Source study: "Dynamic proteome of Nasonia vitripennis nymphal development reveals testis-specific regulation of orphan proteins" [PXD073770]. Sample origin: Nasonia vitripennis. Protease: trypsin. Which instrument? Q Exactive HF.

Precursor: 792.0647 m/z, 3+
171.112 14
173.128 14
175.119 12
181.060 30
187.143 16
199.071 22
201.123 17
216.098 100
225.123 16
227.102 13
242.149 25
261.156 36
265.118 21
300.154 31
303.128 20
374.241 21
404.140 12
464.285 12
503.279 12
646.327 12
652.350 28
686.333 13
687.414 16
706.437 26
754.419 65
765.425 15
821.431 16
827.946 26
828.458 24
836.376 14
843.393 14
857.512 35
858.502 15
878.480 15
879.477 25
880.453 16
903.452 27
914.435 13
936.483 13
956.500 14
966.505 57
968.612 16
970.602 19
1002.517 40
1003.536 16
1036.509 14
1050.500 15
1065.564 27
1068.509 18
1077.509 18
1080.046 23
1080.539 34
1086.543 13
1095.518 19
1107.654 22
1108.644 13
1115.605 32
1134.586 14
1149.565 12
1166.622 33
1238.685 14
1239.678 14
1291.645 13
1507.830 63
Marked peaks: 216.098 b2, 754.419 y14^2, 1507.830 y14, 261.156 y2, 857.512 y8, 1080.539 y20^2+i, 827.946 y15^2, 242.149 int. AVA, 1080.046 y20^2, 1107.654 y10, 199.071 b2-NH3, 374.241 y3, 303.128 b3, 970.602 y9, 687.414 y6, 878.480 y16^2, 1036.509 y19^2, 1239.678 y11+i, 1238.685 y11, 404.140 int. SSND, 503.279 y4
Sequences that fit:
  SQSSNDTFPTAMHIAVALEINK	0.99
Formula: C102H164N28O35S; Intensity explained: 42%; Bond coverage: 13 of 21; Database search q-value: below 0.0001